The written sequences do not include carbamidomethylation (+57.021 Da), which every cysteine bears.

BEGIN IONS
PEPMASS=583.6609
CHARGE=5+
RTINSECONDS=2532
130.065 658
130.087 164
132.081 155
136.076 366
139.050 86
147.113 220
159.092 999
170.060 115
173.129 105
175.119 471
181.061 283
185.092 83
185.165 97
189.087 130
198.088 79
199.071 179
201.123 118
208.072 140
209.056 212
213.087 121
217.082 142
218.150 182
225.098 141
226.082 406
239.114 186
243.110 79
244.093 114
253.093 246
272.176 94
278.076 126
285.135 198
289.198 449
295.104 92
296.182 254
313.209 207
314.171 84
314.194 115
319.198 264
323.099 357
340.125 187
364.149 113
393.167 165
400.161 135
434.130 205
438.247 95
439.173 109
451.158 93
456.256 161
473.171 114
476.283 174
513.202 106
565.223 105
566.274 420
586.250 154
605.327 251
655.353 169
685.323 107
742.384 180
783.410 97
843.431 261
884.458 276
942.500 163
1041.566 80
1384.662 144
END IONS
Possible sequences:
1. ENNQCFDHWWLSEFHTQAQHTAK (confidence 0.90)
Theoretical neutral mass: 2913.2678 Da | Bond coverage: 9 of 22 | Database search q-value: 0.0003 | Source protein: Pregnancy zone protein (LOC100061763, F6REX3) | Location: 425-447 | Taxon: Equus caballus | Measured neutral mass: 2913.268 Da
Identified fragments:
- 130.087: y1-NH3
- 147.113: y1
- 159.092: imm W
- 201.123: y2-NH3
- 218.150: y2
- 226.082: b2-H2O
- 244.093: b2
- 319.198: y3
- 340.125: b3-H2O
- 364.149: internal SEF
- 400.161: internal FDH
- 438.247: y4-H2O
- 439.173: internal DHW
- 456.256: y4
- 655.353: y6
- 783.410: y7
- 884.458: y8
- 1384.662: y12

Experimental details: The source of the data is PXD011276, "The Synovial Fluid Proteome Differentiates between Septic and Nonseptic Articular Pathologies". Organism: Equus caballus. Experimental condition: material: synovial fluid; health: osteochondrosis; extract: ProteoMiner low-abundance protein enrichment, on-bead tryptic digest. Enzymatic digestion was performed using trypsin. Spectra were acquired on Q Exactive.